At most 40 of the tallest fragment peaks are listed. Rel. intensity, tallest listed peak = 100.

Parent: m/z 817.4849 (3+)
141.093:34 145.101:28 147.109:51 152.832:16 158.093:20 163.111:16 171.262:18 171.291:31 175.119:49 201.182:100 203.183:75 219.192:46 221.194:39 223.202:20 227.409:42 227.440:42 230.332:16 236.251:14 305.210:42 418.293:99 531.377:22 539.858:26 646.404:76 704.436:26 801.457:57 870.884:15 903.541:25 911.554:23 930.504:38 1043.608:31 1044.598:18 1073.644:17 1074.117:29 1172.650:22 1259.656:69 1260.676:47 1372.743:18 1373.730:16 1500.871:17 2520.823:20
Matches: {"(+304.21)-LLDK(+304.21)ISELEGNLQTLR": "secure, 99%"}
Precursor mass error: -1.5 ppm | Cleavages seen: 9 of 15 | Protein: PDZ domain-containing protein (A0A8C2SE52) | Protein positions: 780-795 | Taxon: Capra hircus
Assigned peaks: y1-NH3 at 158.093; y1 at 175.119; intact tag at 305.210; b1 at 418.293; b2 at 531.377; b4++ at 539.858; b3 at 646.404; b7++ at 704.436; y7 at 801.457; y8 at 930.504; y11 at 1259.656; y12 at 1372.743

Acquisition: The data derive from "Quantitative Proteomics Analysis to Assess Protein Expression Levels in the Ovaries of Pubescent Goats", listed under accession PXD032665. The biological material was derived from Capra hircus. Recorded for this sample: strain: Anhui white goat; material: ovary; itraq mix: prepubertal and pubertal ovaries. Protease: trypsin. MS/MS acquired on Q Exactive HF.